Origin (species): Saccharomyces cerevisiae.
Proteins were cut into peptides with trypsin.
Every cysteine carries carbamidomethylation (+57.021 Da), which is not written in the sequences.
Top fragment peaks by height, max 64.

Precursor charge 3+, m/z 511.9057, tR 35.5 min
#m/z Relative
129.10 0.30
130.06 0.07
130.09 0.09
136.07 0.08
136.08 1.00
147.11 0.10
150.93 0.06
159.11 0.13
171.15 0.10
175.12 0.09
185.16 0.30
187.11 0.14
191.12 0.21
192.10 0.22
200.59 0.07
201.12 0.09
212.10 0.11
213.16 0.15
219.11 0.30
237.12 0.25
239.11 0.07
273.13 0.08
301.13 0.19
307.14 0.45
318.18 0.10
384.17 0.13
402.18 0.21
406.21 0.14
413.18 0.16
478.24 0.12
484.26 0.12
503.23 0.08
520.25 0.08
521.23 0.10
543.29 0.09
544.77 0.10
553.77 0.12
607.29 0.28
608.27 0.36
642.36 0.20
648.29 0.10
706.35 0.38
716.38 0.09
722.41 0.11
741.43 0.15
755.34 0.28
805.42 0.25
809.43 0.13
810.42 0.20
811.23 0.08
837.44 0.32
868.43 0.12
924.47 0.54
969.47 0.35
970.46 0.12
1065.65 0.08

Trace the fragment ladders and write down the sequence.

The precursor ion at m/z 511.9057 carries charge 3+, so its neutral mass is 1532.695 Da.

y series from the C-terminal end, starting value H2O + H+ (19.018):
y1 147.11: +128.09 = K
y2 307.14: +160.03 = C(+57.02)
y3 406.21: +99.07 = V
y4 521.23: +115.02 = D
y5 608.27: +87.04 = S
y6 755.34: +147.07 = F
y7 868.43: +113.09 = L/I
y8 969.47: +101.04 = T
Last y -> MH+ (whole peptide): 564.23 = an open gap

Combined: <gap 564.23>TLFSDVCK. These steps give only the mass of each gap. Leu and Ile weigh the same, so both are written L.

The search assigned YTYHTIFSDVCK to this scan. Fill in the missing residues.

The gap of 564.23 is YTYH, calculated 564.233.
Total: 1532.697 Da calculated, 1532.695 Da from the precursor.

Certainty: near certain
Peak identities:
y1 +K	147.11
y2 +C	307.14
y3 +V	406.21
y4 +D	521.23
y5 +S	608.27
y6 +F	755.34
y7 +I	868.43
y8 +T	969.47
y9^2 +H	553.77
y1-H2O	129.10
y1-NH3	130.09
y4-H2O	503.23
y9-H2O^2	544.77
a2	237.12
TYH-H2O internal	384.17
TYH internal	402.18
imm(Y)	136.08